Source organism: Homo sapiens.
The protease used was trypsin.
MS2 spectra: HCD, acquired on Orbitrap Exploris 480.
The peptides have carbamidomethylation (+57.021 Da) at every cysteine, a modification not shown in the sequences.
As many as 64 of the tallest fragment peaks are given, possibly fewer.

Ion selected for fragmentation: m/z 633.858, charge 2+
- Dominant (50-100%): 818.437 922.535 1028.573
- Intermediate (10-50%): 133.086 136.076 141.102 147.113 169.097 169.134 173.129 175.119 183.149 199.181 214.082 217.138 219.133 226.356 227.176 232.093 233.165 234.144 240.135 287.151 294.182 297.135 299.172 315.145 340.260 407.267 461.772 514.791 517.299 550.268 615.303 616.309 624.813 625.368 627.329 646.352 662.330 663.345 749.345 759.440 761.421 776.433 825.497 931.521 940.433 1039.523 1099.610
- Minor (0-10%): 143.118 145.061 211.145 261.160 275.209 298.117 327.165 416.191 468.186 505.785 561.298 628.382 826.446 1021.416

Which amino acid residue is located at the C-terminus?
Residue: lysine (K).

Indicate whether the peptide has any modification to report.
No, there is none to report.

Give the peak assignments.
922.535 is y8+, 232.093 is b3+, 147.113 is y1+, 461.772 is y8++, 663.345 is int. PSLHDI, 214.082 is b3-H2O+, 625.368 is y5+, 145.061 is b2+, 327.165 is b4-H2O+

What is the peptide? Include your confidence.
SGSLPSLHDIIK
Assignment confidence: 0.99
Alternative assignments: none found
Another precursor seems to contribute: APAPLGTVADSLR, 2+, precursor 634.35. Ions: 169.097 is b2+, 175.119 is y1+, 240.135 is b3+, 561.298 is y5+, 761.421 is y7+, 818.437 is y8+, 931.521 is y9+, 1028.573 is y10+, 1099.610 is y11+